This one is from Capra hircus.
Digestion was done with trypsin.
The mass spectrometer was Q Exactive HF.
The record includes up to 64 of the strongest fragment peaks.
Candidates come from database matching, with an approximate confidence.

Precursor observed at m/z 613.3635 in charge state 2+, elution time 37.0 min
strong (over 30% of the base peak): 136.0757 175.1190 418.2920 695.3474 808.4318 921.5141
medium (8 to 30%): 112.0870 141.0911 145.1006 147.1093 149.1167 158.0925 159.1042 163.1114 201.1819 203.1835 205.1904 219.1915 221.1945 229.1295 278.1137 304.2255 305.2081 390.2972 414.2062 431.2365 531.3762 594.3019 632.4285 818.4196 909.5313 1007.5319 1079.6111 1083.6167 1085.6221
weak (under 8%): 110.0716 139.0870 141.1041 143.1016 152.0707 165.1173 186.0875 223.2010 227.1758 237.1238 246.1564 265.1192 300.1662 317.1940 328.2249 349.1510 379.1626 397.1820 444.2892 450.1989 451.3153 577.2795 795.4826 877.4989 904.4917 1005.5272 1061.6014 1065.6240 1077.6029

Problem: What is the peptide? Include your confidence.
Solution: [iTRAQ8plex]-LLTYNAAR
Confidence: 99%

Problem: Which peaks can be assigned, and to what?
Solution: {"y1": 175.1190, "y2": 246.1564, "y3": 317.1940, "y4": 431.2365, "y5": 594.3019, "y6": 695.3474, "y7": 808.4318, "b1": 418.2920, "b2": 531.3762, "b3": 632.4285, "b5": 909.5313, "y1-NH3": 158.0925, "y2-NH3": 229.1295, "y3-NH3": 300.1662, "y4-NH3": 414.2062, "y5-NH3": 577.2795, "a1": 390.2972, "int NA": 186.0875, "int TY-CO": 237.1238, "int TY": 265.1192, "int YN": 278.1137, "int YNA": 349.1510, "int TYN": 379.1626, "int TYNA": 450.1989, "immonium R-NH3": 112.0870, "immonium Y": 136.0757}